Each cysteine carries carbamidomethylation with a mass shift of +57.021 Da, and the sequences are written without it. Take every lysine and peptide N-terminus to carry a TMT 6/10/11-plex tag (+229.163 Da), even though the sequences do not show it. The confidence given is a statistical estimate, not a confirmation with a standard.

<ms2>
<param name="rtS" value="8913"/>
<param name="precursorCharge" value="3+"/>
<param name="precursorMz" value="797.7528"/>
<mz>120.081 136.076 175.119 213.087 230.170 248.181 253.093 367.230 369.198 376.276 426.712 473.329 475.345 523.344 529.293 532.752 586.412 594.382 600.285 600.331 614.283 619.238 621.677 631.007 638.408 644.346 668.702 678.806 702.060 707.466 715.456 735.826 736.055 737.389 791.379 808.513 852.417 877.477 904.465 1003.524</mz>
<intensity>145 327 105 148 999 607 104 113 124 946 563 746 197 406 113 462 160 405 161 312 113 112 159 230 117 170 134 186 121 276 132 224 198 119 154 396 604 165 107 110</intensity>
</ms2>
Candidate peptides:
- NQGAHDPDYENITLAFK 0.99
Modifications: only the fixed ones | Formula: C101[13C]8H165N25[15N]2O33 | Calculated monoisotopic mass: 2390.2272 Da | Intensity explained: 65% | Bonds covered: 13 of 16 | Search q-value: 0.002 | Neutral mass: 2390.237 Da | Order not shown by the fragments: N1-G3, P7-D8
Labelled peaks: 230.17 intact tag | 376.28 y1 | 852.42 b6 | 426.71 b6++ | 532.75 b8++ | 523.34 y2 | 594.38 y3 | 808.51 y5 | 136.08 Y immonium | 600.33 b4 | 707.47 y4 | 735.83 b11++ | 678.81 b10++ | 213.09 int. DP | 120.08 F immonium | 369.20 b5++ | 737.39 b5 | 614.28 b9++ | 529.29 b3 | 619.24 int. PDYEN | 253.09 int. HD

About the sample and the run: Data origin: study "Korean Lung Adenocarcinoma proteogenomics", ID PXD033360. Organism(s): Homo sapiens. Sample conditions: material: lung tissue; clinical group: never-smoker lung adenocarcinoma without EGFR or ALK alteration; extract: tryptic peptides, high-pH reversed-phase fraction, global proteome; fraction: 10. Protein cleavage by trypsin. These are HCD spectra acquired on Q Exactive.